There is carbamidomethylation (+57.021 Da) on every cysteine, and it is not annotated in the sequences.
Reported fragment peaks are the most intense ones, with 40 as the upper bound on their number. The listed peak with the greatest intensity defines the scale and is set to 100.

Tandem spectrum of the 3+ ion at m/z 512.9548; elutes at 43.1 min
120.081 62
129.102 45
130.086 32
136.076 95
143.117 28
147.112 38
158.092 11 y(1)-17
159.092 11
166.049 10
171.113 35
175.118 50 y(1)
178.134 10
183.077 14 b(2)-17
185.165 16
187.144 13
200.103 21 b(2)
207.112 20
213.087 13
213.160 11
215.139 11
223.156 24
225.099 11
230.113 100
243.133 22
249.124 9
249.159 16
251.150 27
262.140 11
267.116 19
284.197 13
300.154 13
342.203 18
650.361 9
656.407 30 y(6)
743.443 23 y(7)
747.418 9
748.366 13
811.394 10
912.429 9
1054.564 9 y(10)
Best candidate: AQAVLSSHSPSILAR 90%
Modified residues: none; Formula: C66H113N21O21; Calculated monoisotopic mass: 1535.8420 Da; Precursor error: +0.4 ppm; Order taken from the database: A1-Q2, A3-L5, S6-H8, P10-A14

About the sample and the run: Species listed for the study: Candida albicans and Proteus mirabilis HI4320. Sample details: strain: HI4320; medium: KBM cell culture medium; treatment: none (unconditioned medium); time: 5 h. The protease here was trypsin. Tandem mass spectra were obtained on Q Exactive HF.